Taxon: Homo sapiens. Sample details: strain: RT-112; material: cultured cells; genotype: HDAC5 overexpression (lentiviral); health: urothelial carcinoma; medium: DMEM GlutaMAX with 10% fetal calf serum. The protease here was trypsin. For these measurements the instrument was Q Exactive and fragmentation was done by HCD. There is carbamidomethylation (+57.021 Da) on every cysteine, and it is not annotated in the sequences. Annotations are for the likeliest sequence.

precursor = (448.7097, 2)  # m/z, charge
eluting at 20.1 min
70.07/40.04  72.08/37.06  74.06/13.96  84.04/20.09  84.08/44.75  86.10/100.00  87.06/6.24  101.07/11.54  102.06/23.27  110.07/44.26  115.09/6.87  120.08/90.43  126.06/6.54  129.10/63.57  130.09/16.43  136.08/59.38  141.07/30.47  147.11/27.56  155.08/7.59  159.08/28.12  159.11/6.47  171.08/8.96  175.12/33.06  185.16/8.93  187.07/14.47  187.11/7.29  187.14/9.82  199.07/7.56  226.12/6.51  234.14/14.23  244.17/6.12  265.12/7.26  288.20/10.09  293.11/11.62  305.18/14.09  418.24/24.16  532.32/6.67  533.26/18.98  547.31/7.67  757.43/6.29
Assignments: y1 175.12, y4 418.24, y5 533.26, b2-18 199.07, a1 102.06, imm(V) 72.08, imm(E-18) 84.04, imm(F) 120.08
Shortlist:
- ESFDGSVR [good]
Mods: none | Elemental formula: C37H57N11O15 | Theoretical neutral mass: 895.4036 Da | Share of listed intensity explained: 28% | Bonds covered: 3 of 7 | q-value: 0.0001 | Source protein: Nucleolin (NCL, P19338) | Location: 590-597 | Species: Homo sapiens | Residues the ladder does not order: E1-F3, G5-V7